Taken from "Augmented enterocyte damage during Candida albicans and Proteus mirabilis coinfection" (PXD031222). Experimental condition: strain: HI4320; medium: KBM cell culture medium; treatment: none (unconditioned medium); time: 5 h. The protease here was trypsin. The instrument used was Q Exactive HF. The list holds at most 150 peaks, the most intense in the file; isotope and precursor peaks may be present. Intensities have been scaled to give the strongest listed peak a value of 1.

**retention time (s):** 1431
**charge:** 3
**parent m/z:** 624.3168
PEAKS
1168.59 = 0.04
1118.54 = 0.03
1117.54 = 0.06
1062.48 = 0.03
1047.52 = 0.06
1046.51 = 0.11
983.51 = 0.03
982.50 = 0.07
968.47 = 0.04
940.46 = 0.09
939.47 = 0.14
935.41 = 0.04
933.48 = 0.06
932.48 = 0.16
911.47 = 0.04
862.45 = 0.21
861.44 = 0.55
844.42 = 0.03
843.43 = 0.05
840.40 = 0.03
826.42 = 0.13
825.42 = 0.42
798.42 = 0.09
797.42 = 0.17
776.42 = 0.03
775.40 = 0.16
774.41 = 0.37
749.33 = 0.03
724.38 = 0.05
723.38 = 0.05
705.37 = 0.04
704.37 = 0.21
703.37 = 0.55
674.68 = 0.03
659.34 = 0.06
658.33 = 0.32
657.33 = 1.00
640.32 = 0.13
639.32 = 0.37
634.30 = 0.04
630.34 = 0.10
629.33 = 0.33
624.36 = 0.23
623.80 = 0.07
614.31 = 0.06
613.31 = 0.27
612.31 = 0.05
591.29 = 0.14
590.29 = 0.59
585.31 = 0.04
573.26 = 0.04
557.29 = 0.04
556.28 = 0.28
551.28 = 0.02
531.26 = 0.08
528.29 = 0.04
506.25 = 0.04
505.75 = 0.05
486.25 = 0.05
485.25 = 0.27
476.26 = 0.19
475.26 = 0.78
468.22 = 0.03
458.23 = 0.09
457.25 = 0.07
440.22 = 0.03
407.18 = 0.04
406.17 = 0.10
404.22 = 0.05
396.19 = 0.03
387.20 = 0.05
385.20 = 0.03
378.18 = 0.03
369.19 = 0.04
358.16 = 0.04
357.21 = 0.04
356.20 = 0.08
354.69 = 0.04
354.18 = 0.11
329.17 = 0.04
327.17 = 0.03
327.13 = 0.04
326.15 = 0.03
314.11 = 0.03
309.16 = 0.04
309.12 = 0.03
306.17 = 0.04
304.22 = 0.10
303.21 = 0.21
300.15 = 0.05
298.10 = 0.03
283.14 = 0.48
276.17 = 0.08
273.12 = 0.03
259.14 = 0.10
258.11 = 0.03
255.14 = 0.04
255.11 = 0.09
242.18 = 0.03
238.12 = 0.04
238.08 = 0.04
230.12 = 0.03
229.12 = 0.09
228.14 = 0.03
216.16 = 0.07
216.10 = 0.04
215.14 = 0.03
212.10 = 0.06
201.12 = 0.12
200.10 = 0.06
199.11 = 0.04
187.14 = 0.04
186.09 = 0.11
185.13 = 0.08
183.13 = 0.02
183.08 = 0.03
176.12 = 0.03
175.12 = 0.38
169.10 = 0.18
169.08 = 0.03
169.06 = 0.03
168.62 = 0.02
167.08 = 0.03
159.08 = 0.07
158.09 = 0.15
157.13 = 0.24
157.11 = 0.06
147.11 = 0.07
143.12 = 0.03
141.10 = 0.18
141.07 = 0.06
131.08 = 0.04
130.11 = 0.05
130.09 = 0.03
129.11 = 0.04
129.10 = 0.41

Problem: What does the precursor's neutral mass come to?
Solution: 1869.929 Da = 3 × (m/z − 1.00728).

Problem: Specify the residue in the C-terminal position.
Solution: Arginine, i.e. R.

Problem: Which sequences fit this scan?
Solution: RAQEATPANASALDAQTR
Assignment confidence: 99%

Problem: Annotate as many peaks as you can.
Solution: 129.11 (a1) | 131.08 (int AS-CO) | 141.07 (int AS-H2O) | 141.10 (int PA-CO) | 157.11 (y1-H2O) | 157.13 (int AL-CO) | 158.09 (y1-NH3) | 159.08 (int AS) | 169.10 (int PA) | 175.12 (y1) | 176.12 (y1 isotope) | 185.13 (int AL) | 186.09 (int AN) | 199.11 (int TP) | 200.10 (int AQ) | 201.12 (int LD-CO) | 212.10 (int QT-H2O) | 228.14 (b2) | 229.12 (int LD) | 230.12 (int QT) | 255.11 (int NAS-H2O) | 258.11 (int QE) | 259.14 (y2-NH3) | 273.12 (int NAS) | 276.17 (y2) | 283.14 (int PAN) | 300.15 (int ALD) | 329.17 (b6++) | 354.18 (int PANA) | 356.20 (b3) | 357.21 (b3 isotope) | 387.20 (y3-NH3) | 404.22 (y3) | 457.25 (y4-H2O) | 458.23 (y4-NH3) | 468.22 (b4-NH3) | 475.26 (y4) | 476.26 (y4 isotope) | 485.25 (b4) | 486.25 (b4 isotope) | 505.75 (b10++) | 506.25 (b10++ isotope) | 528.29 (a5) | 556.28 (b5) | 557.29 (b5 isotope) | 573.26 (y5-NH3) | 590.29 (y5) | 591.29 (y5 isotope) | 629.33 (a6) | 630.34 (a6 isotope) | 639.32 (b6-H2O) | 640.32 (b6-H2O isotope) | 657.33 (b6) | 658.33 (b6 isotope) | 659.34 (b6 2nd isotope) | 703.37 (y6) | 704.37 (y6 isotope) | 705.37 (y6 2nd isotope) | 774.41 (y7) | 797.42 (a8) | 798.42 (a8 isotope) | 825.42 (b8) | 826.42 (b8 isotope) | 840.40 (b17-NH3++) | 843.43 (y8-H2O) | 861.44 (y8) | 862.45 (y8 isotope) | 911.47 (a9) | 932.48 (y9) | 933.48 (y9 isotope) | 939.47 (b9) | 940.46 (b9 isotope)

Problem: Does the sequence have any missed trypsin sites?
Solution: 1 left uncut: after R1.

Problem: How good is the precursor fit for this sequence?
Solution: The m/z should be 624.3170 in theory, so the error is -0.4 ppm.

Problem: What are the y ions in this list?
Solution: y1, y2, y3, y4, y5, y6, y7, y8 and y9.

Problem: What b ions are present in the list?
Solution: b2, b3, b4, b5, b6, b8, b9 and b10.